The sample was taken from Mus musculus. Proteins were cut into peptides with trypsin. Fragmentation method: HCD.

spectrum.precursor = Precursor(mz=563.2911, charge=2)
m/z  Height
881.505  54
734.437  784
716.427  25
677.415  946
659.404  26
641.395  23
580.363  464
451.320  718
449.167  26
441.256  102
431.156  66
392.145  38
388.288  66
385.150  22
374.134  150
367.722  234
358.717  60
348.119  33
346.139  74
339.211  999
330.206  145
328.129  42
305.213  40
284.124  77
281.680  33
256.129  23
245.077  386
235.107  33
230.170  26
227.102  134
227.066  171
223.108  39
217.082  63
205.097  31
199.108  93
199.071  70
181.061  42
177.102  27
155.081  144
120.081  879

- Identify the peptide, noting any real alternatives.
  EDFGPEK(tmtpro), confident

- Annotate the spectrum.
  677.415 -> y_3, 120.081 -> imm. F, 734.437 -> y_4, 451.320 -> y_1, 580.363 -> y_2, 245.077 -> b_2, 367.722 -> y_4++, 227.066 -> b_2-H2O, 374.134 -> b_3-H2O, 155.081 -> internal-GP, 227.102 -> internal-PE, 441.256 -> y_5++, 199.108 -> internal-PE-CO, 284.124 -> internal-GPE, 431.156 -> b_4-H2O, 217.082 -> a_2, 358.717 -> y_4-H2O++, 881.505 -> y_5, 305.213 -> cleaved tag, 392.145 -> b_3, 205.097 -> internal-FG, 177.102 -> internal-FG-CO, 659.404 -> y_3-H2O, 449.167 -> b_4, 716.427 -> y_4-H2O

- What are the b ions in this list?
  b2, b3 and b4.

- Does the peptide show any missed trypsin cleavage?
  It has none.